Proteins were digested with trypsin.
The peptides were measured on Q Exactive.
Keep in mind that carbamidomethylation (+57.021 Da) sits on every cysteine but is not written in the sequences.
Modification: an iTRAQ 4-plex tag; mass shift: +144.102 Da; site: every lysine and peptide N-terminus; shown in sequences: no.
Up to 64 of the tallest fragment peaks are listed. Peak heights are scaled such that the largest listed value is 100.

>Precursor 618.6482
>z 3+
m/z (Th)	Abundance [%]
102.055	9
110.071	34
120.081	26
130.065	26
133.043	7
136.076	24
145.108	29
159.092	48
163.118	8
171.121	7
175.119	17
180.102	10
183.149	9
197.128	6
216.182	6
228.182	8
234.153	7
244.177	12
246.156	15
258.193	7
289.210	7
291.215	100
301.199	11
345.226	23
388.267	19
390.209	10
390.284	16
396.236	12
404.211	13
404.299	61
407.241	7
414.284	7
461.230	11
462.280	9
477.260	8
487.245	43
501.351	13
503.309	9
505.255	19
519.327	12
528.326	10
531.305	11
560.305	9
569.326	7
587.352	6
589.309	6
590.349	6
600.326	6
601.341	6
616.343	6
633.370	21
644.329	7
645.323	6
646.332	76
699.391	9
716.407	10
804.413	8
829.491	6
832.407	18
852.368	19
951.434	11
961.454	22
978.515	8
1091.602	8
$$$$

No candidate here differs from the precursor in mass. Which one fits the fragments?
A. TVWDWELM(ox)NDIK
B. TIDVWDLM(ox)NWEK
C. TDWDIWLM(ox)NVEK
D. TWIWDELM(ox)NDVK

Candidate A. Matched ions (b and y): 10 for A, 2 for B, 5 for C and 3 for D.

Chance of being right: 99%
Fragment matches: 102.055: Imm-E, 145.108: intact tag, 159.092: Imm-W, 246.156: b1, 291.215: y1, 345.226: b2, 404.299: y2, 503.309: a3, 519.327: y3, 531.305: b3, 616.343: y4-NH3, 633.370: y4, 646.332: b4, 716.407: y5-CH4SO, 804.413: a5, 829.491: y6-CH4SO, 832.407: b5, 961.454: b6